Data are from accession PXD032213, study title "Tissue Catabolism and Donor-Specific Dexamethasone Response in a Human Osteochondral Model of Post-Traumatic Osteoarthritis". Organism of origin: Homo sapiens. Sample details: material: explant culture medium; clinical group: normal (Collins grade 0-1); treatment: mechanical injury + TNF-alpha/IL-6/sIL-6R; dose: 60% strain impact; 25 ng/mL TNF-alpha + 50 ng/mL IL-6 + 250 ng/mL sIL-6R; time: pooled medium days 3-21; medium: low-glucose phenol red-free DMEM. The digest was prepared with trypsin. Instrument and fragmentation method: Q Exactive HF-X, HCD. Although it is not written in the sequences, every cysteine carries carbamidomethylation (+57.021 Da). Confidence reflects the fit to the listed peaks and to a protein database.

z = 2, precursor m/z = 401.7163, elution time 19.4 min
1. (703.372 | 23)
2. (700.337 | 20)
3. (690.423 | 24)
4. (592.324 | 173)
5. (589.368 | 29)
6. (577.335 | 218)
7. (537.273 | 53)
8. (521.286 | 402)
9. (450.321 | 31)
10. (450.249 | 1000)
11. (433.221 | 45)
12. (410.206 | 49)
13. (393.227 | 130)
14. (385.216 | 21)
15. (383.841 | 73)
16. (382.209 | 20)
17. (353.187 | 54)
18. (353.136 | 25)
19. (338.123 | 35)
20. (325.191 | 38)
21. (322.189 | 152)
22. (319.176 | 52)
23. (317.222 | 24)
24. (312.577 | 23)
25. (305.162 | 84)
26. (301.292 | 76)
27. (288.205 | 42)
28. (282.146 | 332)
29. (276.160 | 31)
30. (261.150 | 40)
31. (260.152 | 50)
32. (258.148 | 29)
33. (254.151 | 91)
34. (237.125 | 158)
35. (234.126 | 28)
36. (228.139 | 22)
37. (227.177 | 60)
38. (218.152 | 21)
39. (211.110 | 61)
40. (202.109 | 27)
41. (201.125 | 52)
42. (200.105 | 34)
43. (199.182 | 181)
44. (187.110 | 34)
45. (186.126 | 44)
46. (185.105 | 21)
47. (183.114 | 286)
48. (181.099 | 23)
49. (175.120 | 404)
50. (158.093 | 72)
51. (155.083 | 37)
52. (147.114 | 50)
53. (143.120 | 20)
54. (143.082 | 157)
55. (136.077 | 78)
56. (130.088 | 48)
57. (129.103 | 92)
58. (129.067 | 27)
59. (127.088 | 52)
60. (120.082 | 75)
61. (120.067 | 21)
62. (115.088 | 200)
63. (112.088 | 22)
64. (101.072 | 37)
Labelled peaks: 175.120 -> y1, 322.189 -> y2, 393.227 -> y3, 521.286 -> y4, 261.150 -> y4 2+, 282.146 -> b3, 410.206 -> b4, 158.093 -> y1-NH3, 305.162 -> y2-NH3, 254.151 -> a3, 382.209 -> a4, 101.072 -> immonium Q, 112.088 -> immonium R-NH3, 120.082 -> immonium F
Best candidate: SPPQAFR, probability 80%
Neutral mass: 801.418 Da